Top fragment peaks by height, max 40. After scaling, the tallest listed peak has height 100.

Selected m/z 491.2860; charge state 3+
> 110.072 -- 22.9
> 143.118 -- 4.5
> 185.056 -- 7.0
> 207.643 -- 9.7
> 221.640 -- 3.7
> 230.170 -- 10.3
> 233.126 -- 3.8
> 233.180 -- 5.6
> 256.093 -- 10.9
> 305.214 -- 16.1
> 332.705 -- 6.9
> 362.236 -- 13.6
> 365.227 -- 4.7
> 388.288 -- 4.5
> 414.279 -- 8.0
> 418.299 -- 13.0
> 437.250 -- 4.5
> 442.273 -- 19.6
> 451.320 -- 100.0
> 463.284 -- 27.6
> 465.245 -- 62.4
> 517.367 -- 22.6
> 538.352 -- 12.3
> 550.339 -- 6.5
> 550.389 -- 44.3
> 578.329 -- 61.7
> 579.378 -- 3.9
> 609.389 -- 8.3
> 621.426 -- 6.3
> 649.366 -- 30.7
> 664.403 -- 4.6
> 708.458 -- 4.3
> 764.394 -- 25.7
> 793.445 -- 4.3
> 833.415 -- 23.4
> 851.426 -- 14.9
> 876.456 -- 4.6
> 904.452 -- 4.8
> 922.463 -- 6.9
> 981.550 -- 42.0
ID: (+304.21)-C(+57.02)LADSAVK(+304.21)
Confidence in the match: high, 99%
Also possible: none close
Formula: C51[13C]14H112N12[15N]4O19S
Theoretical neutral mass: 1470.8361 Da
Error: +0.0 ppm
Explained intensity: 60%
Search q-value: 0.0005
Order not shown by the fragments: none
Assigned peaks:
> 110.072 -- 22.9 [?]
> 143.118 -- 4.5 [?]
> 185.056 -- 7.0 [?]
> 207.643 -- 9.7 [?]
> 221.640 -- 3.7 [?]
> 230.170 -- 10.3 [?]
> 233.126 -- 3.8 [?]
> 233.180 -- 5.6 [?]
> 256.093 -- 10.9 [?]
> 305.214 -- 16.1 [cleaved tag]
> 332.705 -- 6.9 [?]
> 362.236 -- 13.6 [?]
> 365.227 -- 4.7 [?]
> 388.288 -- 4.5 [?]
> 414.279 -- 8.0 [?]
> 418.299 -- 13.0 [?]
> 437.250 -- 4.5 [a1]
> 442.273 -- 19.6 [?]
> 451.320 -- 100.0 [y1]
> 463.284 -- 27.6 [?]
> 465.245 -- 62.4 [b1]
> 517.367 -- 22.6 [?]
> 538.352 -- 12.3 [?]
> 550.339 -- 6.5 [a2]
> 550.389 -- 44.3 [y2]
> 578.329 -- 61.7 [b2]
> 579.378 -- 3.9 [?]
> 609.389 -- 8.3 [?]
> 621.426 -- 6.3 [y3]
> 649.366 -- 30.7 [b3]
> 664.403 -- 4.6 [?]
> 708.458 -- 4.3 [y4]
> 764.394 -- 25.7 [b4]
> 793.445 -- 4.3 [?]
> 833.415 -- 23.4 [b5-H2O]
> 851.426 -- 14.9 [b5]
> 876.456 -- 4.6 [?]
> 904.452 -- 4.8 [b6-H2O]
> 922.463 -- 6.9 [b6]
> 981.550 -- 42.0 [?]

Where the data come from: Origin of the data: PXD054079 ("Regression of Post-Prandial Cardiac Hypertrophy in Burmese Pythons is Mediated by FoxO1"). The sample originates from Python bivittatus. Sample details: material: heart ventricle tissue; mixed: pooled feeding timepoints (TMT multiplex). Protein digestion was performed with trypsin. Instrument = Q Exactive HF-X. Where isotope peaks gave a fragment's charge, it was converted to its singly charged m/z.